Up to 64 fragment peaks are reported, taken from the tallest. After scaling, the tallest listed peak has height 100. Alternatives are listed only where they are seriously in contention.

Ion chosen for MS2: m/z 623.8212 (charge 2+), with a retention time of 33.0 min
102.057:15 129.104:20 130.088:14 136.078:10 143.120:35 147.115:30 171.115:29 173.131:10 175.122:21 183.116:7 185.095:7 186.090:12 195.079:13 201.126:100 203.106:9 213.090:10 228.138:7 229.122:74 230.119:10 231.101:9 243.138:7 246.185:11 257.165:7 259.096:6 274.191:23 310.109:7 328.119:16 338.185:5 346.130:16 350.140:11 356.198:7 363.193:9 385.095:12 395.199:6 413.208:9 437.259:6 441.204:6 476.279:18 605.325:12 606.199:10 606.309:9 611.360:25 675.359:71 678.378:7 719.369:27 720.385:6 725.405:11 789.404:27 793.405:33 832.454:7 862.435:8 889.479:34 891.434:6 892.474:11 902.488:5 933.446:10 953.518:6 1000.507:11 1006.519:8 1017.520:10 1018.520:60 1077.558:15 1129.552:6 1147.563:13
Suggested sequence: VEEGLNETEVK [99%]
Mods: none | Formula: C52H87N13O22 | Precursor mass error: +15.2 ppm | Share of listed intensity explained: 42% | Bond coverage: 9 of 10 | Residues whose order the peaks leave open: T8-E9
Ions assigned: 102.057 Imm-E, 129.104 y1-H2O, 130.088 y1-NH3, 147.115 y1, 201.126 a2, 229.122 b2, 246.185 y2, 476.279 y4, 605.325 y5, 719.369 y6, 832.454 y7, 889.479 y8, 1000.507 y9-H2O, 1018.520 y9, 1129.552 y10-H2O, 1147.563 y10
Further peaks fit a co-eluting peptide: ETDLNPNM[+15.9949]GIK, 2+, precursor 624.31. Ions: 231.101 b2, 346.130 b3, 675.359 y6, 789.404 y7, 902.488 y8, 1017.520 y9

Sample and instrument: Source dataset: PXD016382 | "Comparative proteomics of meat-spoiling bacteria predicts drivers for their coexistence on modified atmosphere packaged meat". Conditions of this sample: material: bacterial cells; medium: meat simulation medium; time: exponential growth phase. Proteolysis was carried out with trypsin. Run on Q Exactive HF-X, fragmented with HCD.